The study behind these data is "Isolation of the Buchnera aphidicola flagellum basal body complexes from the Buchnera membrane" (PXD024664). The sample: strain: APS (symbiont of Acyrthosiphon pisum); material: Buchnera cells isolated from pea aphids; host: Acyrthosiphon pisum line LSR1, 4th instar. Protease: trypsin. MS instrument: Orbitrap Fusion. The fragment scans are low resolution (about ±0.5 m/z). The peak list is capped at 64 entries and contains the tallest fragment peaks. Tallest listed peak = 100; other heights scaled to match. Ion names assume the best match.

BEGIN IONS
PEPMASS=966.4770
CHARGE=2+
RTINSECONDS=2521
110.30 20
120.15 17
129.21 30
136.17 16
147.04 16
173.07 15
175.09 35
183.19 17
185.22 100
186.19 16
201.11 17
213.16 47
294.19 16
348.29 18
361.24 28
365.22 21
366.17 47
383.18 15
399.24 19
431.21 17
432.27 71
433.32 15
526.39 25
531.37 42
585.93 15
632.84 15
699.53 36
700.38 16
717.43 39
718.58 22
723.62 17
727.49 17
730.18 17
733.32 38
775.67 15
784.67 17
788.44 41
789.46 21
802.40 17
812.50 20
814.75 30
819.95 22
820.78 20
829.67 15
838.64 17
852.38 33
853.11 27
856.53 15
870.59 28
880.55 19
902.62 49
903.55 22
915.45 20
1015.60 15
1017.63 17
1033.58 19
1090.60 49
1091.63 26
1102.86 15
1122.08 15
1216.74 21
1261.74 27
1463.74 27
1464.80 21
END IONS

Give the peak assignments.
147.04 [y1], 294.19 [y2], 365.22 [y3], 733.32 [y7], 870.59 [y8], 1017.63 [y9], 852.38 [y14++], 366.17 [b3], 526.39 [b4], 802.40 [b6], 915.45 [b7], 819.95 [b14++], 129.21 [y1-H2O], 201.11 [a2], 348.29 [b3-H2O or y3-NH3], 110.30 [immonium H], 120.15 [immonium F]

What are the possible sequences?
DIHC(+57.02)FELFHGPTLAFK
Posterior probability: 0.99

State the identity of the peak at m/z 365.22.
Peak at m/z 365.22, assigned y3: the last 3 residues (AFK), charge 1+.

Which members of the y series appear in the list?
y1, y2, y3, y7, y8, y9 and y14.

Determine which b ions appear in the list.
b3, b4, b6, b7 and b14.

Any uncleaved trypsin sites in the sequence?
It has none.